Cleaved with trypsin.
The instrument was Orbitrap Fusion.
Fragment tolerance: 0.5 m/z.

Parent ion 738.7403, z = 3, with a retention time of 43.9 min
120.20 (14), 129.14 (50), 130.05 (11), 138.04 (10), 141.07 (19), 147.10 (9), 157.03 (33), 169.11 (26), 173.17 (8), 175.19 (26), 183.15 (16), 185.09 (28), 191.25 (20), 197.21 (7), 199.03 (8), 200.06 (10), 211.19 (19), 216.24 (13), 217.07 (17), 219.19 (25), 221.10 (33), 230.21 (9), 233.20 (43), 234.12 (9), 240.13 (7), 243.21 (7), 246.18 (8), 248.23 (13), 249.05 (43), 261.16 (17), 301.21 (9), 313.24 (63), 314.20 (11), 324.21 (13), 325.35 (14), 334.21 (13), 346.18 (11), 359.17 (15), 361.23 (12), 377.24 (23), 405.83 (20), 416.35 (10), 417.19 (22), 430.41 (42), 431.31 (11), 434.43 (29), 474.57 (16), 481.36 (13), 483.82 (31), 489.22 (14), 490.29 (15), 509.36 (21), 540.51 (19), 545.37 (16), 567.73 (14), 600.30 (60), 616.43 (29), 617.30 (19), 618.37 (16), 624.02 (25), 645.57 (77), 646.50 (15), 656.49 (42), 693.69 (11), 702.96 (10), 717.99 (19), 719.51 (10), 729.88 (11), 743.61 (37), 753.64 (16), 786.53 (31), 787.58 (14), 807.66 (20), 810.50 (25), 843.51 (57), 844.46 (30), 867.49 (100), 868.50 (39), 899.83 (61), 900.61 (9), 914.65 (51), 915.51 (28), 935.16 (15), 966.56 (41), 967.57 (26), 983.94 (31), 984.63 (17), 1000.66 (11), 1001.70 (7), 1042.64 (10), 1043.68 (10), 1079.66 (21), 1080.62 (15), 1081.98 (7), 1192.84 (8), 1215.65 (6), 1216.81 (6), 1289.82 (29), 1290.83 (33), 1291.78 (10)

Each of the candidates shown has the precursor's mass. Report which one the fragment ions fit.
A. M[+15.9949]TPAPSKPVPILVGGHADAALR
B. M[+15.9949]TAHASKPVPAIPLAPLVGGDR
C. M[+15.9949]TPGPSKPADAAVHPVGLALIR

Choice A, M[+15.9949]TPAPSKPVPILVGGHADAALR.

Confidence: almost certain
Labelled peaks: a1 (120.20) | y1 (175.19) | a2 (221.10) | b2 (249.05) | b3 (346.18) | y3 (359.17) | y7²⁺ (377.24) | y8²⁺ (405.83) | b4 (417.19) | y4 (430.41) | y4+i (431.31) | y9²⁺ (434.43) | y10²⁺ (483.82) | y11²⁺ (540.51) | y5 (545.37) | y18³⁺ (600.30) | y6 (616.43) | y13²⁺ (645.57) | y20³⁺ (656.49) | b14²⁺ (702.96) | y15²⁺ (743.61) | y16²⁺ (807.66) | y8 (810.50) | y9 (867.49) | y9+i (868.50) | y18²⁺ (899.83) | y19²⁺ (935.16) | y10 (966.56) | y10+i (967.57) | y20²⁺ (983.94) | y11 (1079.66) | y11+i (1080.62) | y12 (1192.84) | y13 (1289.82)